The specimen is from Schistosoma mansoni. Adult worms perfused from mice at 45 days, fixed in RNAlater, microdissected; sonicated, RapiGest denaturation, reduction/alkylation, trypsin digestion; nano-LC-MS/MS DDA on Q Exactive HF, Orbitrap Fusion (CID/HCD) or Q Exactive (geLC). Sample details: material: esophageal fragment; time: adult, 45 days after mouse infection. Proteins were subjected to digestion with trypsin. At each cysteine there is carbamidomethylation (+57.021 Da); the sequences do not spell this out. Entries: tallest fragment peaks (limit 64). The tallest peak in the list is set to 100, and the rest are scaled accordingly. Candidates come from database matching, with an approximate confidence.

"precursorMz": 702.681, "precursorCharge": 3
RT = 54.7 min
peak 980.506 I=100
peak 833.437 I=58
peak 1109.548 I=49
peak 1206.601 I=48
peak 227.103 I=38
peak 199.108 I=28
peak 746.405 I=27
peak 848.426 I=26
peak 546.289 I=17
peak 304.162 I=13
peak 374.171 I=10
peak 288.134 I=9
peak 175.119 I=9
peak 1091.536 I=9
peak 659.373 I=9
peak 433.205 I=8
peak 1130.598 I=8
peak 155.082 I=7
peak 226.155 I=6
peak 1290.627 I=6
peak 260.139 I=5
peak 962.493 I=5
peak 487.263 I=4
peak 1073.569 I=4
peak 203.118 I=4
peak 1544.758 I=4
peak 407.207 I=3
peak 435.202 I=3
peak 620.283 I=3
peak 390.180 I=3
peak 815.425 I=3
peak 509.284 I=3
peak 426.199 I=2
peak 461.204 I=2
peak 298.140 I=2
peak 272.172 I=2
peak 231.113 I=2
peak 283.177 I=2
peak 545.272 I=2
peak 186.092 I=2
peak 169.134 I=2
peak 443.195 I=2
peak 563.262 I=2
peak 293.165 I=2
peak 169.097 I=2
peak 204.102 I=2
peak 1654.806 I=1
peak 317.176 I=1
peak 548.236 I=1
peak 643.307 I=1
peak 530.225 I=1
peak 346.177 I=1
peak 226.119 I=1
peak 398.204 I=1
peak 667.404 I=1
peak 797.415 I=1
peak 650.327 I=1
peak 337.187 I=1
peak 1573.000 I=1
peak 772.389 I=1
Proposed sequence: MSVPSRATNSNNTILSEER
Confidence in the match: 60%
Not ruled out: none of these [40%]
Marked peaks: y1 (175.119), y2 (304.162), b8-NH3++ (407.207), y3 (433.205), y6 (746.405)